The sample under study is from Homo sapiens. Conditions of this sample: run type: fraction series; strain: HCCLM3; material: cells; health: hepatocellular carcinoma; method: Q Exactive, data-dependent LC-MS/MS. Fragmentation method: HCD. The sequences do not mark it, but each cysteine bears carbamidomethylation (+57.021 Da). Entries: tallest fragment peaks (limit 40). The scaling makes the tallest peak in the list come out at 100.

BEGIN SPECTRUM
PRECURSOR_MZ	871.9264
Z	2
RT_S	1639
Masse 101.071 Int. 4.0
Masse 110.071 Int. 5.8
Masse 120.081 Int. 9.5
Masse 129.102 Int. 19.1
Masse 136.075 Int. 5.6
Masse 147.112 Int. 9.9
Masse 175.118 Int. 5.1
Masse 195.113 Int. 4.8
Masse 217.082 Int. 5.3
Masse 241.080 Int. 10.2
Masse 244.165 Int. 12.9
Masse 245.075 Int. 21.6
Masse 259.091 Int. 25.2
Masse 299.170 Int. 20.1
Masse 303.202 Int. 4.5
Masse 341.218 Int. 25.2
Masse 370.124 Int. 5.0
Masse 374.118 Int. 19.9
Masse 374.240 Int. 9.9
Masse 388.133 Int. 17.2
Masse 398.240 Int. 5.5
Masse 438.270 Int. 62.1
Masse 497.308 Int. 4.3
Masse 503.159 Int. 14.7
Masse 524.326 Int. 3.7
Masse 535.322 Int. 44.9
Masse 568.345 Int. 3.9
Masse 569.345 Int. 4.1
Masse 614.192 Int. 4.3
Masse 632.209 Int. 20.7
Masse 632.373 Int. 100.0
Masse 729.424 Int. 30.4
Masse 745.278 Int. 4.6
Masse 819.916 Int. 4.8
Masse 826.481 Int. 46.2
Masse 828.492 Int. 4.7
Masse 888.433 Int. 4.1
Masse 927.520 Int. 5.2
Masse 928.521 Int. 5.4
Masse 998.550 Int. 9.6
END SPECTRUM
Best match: DEEEEIATPPPPPPPK
How sure: very strong, 99%
Lower-ranked matches: none
Mods: none
Calculated mass: 1741.8410 Da
Precursor error: -1.6 ppm
Bonds covered: 14 of 15
Source protein: Stress-induced-phosphoprotein 1 (STIP1, P31948)
Location: 191-206
Order taken from the database: D1-E2
Identified fragments:
m/z 632.37: y6+
m/z 438.27: y4+
m/z 826.48: y8+
m/z 535.32: y5+
m/z 729.42: y7+
m/z 341.22: y3+
m/z 259.09: internal EE
m/z 245.08: b2+
m/z 632.21: b5+
m/z 374.12: b3+
m/z 129.10: y1-H2O+
m/z 388.13: internal EEE
m/z 503.16: b4+
m/z 244.17: y2+
m/z 241.08: internal EE-H2O
m/z 147.11: y1+
m/z 998.55: y10+
m/z 928.52: y9+ isotope
m/z 217.08: a2+
m/z 927.52: y9+
m/z 370.12: internal EEE-H2O
m/z 195.11: internal PP
m/z 745.28: b6+
m/z 614.19: b5-H2O+